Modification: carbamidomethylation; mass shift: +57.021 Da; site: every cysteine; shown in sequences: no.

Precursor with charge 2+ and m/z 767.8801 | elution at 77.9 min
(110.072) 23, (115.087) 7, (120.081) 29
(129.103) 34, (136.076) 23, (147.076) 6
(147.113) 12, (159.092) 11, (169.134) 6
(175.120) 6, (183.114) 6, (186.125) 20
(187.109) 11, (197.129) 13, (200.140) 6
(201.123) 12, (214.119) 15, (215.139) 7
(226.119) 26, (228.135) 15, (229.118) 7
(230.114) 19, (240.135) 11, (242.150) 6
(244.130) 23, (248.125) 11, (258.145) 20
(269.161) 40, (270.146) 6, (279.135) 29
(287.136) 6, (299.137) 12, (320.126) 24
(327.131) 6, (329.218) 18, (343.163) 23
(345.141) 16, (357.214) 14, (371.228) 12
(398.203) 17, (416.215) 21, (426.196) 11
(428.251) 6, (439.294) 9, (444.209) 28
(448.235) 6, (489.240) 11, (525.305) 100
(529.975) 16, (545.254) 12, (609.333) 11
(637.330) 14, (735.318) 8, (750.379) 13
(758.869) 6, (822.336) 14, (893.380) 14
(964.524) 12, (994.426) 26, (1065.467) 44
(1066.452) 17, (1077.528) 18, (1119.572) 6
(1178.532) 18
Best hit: VSGLIATASGDDCIR
Match probability: 0.90
Modified residues: only the fixed ones
Molecular formula: C62H107N19O24S
Calculated mass: 1533.7457 Da
Precursor error: -0.0 ppm
Bonds covered: 10 of 14
Protein: Probable cytosolic iron-sulfur protein assembly protein CIAO1 homolog (v1g226592, A7RWD2)
Organism: Nematostella vectensis
Order not shown by the fragments: V1-S2, G10-D12, C13-I14
Ions assigned:
(110.072) 23 <?>, (115.087) 7 <?>, (120.081) 29 <?>
(129.103) 34 <?>, (136.076) 23 <?>, (147.076) 6 <?>
(147.113) 12 <?>, (159.092) 11 <?>, (169.134) 6 <?>
(175.120) 6 <y1>, (183.114) 6 <?>, (186.125) 20 <?>
(187.109) 11 <b2>, (197.129) 13 <?>, (200.140) 6 <?>
(201.123) 12 <?>, (214.119) 15 <?>, (215.139) 7 <?>
(226.119) 26 <b3-18>, (228.135) 15 <?>, (229.118) 7 <?>
(230.114) 19 <?>, (240.135) 11 <internal SGL-18>, (242.150) 6 <?>
(244.130) 23 <b3>, (248.125) 11 <?>, (258.145) 20 <internal SGL>
(269.161) 40 <?>, (270.146) 6 <?>, (279.135) 29 <?>
(287.136) 6 <?>, (299.137) 12 <?>, (320.126) 24 <?>
(327.131) 6 <?>, (329.218) 18 <a4>, (343.163) 23 <?>
(345.141) 16 <?>, (357.214) 14 <b4>, (371.228) 12 <internal SGLI>
(398.203) 17 <?>, (416.215) 21 <?>, (426.196) 11 <?>
(428.251) 6 <?>, (439.294) 9 <?>, (444.209) 28 <?>
(448.235) 6 <y3>, (489.240) 11 <?>, (525.305) 100 <?>
(529.975) 16 <?>, (545.254) 12 <y4-18>, (609.333) 11 <?>
(637.330) 14 <?>, (735.318) 8 <y6>, (750.379) 13 <?>
(758.869) 6 <?>, (822.336) 14 <y7>, (893.380) 14 <y8>
(964.524) 12 <?>, (994.426) 26 <y9>, (1065.467) 44 <y10>
(1066.452) 17 <?>, (1077.528) 18 <?>, (1119.572) 6 <?>
(1178.532) 18 <?>

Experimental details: The sample was taken from Nematostella vectensis. Digested with trypsin. Fragmentation by HCD; spectra measured on Q Exactive.